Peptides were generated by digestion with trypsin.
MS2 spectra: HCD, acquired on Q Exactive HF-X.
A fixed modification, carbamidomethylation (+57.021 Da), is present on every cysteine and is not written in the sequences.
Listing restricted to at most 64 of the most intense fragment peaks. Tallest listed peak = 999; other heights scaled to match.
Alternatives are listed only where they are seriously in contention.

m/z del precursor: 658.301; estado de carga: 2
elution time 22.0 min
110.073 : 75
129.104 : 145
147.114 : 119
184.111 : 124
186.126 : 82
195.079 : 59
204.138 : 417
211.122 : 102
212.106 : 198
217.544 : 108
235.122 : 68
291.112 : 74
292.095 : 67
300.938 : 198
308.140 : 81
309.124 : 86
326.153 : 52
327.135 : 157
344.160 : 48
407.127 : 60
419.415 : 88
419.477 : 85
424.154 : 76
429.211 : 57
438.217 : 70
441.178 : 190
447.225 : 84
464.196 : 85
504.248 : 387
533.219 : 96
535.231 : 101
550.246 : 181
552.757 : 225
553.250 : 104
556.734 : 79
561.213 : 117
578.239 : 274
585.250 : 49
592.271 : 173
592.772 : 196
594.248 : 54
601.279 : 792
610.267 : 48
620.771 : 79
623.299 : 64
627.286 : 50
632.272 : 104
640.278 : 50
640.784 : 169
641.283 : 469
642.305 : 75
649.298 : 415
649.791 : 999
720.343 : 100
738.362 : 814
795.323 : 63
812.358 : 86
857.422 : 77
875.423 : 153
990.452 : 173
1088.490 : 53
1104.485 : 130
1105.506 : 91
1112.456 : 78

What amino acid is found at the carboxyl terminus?
Lysine, symbol K.

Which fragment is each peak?
147.114 = y1 +K; 204.138 = y2 +G; 447.225 = y5 +GGE; 504.248 = y6 +G; 738.362 = y8 +PH; 875.423 = y9 +H; 438.217 = y9++; 990.452 = y10 +D; 1104.485 = y11 +N; 552.757 = y11++; 601.279 = y12++ +P; 212.106 = b2 +NP; 326.153 = b3 +N; 441.178 = b4 +D; 578.239 = b5 +H; 812.358 = b7 +PH; 1112.456 = b11; 556.734 = b11++; 585.250 = b12++ +G; 129.104 = y1-H2O; 186.126 = y2-H2O; 429.211 = y5-H2O; 623.299 = y7-H2O; 592.271 = y12-H2O++; 592.772 = y12-NH3++; 195.079 = b2-NH3; 308.140 = b3-H2O; 309.124 = b3-NH3; 424.154 = b4-NH3; 561.213 = b5-NH3; 795.323 = b7-NH3; 184.111 = a2; 550.246 = a5; 649.298 = parent-H2O++; 649.791 = parent-NH3++; 235.122 = HP internal; 327.135 = PND internal; 464.196 = PNDH internal; 535.231 = PHGGGE internal; 110.073 = H immonium

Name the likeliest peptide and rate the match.
NPNDHPHGGGEGK
Assignment confidence: 0.99

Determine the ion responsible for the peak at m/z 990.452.
The m/z 990.452 peak is y10, meaning the last 10 residues (DHPHGGGEGK), charge 1+.

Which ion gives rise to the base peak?
Ion parent-NH3++ is the peak at m/z 649.791: the whole peptide after loss of ammonia.

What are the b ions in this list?
b2, b3, b4, b5, b7, b11 and b12.